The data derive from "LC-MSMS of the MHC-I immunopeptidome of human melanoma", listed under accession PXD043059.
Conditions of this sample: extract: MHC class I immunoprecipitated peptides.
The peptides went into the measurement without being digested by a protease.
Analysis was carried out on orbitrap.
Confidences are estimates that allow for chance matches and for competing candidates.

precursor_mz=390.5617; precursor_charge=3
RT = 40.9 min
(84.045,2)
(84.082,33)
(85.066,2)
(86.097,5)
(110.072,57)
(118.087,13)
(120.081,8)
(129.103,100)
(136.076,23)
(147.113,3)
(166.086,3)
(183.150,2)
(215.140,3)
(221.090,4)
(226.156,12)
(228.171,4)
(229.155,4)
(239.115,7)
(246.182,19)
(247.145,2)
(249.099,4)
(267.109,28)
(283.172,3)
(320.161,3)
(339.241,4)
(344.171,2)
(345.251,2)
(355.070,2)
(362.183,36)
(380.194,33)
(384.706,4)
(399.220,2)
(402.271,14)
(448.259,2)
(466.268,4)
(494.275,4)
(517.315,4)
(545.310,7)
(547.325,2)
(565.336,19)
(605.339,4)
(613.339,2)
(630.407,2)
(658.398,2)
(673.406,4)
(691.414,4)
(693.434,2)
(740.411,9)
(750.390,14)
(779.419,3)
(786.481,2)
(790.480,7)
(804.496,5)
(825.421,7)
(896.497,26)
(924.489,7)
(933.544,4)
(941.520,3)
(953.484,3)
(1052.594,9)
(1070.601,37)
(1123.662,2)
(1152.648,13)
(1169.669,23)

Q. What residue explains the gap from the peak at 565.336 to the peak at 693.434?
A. The residue matching the gap of 128.098 is lysine (K), residue mass 128.095.

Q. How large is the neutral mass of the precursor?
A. The m/z less the proton mass (1.00728), all multiplied by 3, is 1168.663 Da.

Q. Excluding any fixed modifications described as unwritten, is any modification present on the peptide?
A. No, none.

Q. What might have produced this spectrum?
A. HELPKYGVKV
Match confidence: near certain, 99%
Not ruled out: none close

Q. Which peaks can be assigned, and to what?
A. 84.045 [immonium E-H2O], 84.082 [immonium K-NH3], 86.097 [immonium L/I], 110.072 [immonium H], 118.087 [y1], 136.076 [immonium Y], 221.090 [int. YG], 226.156 [int. PK], 228.171 [y2-H2O], 229.155 [y2-NH3], 239.115 [a2], 246.182 [y2], 249.099 [b2-H2O], 267.109 [b2], 283.172 [y5^2+], 320.161 [int. YGV], 339.241 [int. LPK], 345.251 [y3], 362.183 [b3-H2O], 380.194 [b3], 384.706 [b6^2+], 402.271 [y4], 448.259 [int. KYGV], 545.310 [int. PKYGV], 565.336 [y5], 605.339 [b5], 673.406 [int. PKYGVK], 693.434 [y6], 750.390 [b6-H2O], 790.480 [y7], 825.421 [b7], 896.497 [a8], 924.489 [b8], 1052.594 [b9], 1169.669 [precursor]